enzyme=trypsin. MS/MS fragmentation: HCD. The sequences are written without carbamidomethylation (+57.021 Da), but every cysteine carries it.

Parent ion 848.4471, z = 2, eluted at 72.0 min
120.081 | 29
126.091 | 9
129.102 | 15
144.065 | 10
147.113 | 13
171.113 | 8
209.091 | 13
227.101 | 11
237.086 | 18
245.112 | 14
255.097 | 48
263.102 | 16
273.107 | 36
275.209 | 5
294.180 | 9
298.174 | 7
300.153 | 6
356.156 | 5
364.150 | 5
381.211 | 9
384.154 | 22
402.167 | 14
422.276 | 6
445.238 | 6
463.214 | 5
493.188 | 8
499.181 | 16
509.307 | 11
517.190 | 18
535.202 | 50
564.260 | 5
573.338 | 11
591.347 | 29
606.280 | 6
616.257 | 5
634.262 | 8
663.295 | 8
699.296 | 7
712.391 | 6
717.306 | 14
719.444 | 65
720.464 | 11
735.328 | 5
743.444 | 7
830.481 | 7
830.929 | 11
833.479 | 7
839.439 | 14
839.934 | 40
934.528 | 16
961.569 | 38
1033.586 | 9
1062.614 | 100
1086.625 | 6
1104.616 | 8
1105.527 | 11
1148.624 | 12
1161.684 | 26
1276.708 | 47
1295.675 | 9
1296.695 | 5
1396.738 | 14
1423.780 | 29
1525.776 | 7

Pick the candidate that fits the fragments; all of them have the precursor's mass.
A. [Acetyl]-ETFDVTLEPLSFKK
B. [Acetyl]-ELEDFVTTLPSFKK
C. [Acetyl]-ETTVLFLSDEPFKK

Option A. b and y ion matches: 13 for A, 5 for B and 6 for C.

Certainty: 99%
Identified fragments:
immonium F: 120.081
y1-H2O: 129.102
a1: 144.065
y1: 147.113
int EP-H2O: 209.091
int EP: 227.101
a2: 245.112
b2-H2O: 255.097
int FD: 263.102
b2: 273.107
y2: 275.209
int PLS: 298.174
int TFD: 364.150
b3-H2O: 402.167
y3: 422.276
int TFDV: 463.214
y4: 509.307
b4-H2O: 517.190
b4: 535.202
int PLSFK: 573.338
b5-H2O: 616.257
y12++: 712.391
b6-H2O: 717.306
y6: 719.444
y7-H2O: 830.481
precursor-H2O++: 839.439
precursor-NH3++: 839.934
y8: 961.569
y9: 1062.614
y10: 1161.684
y11: 1276.708
y12: 1423.780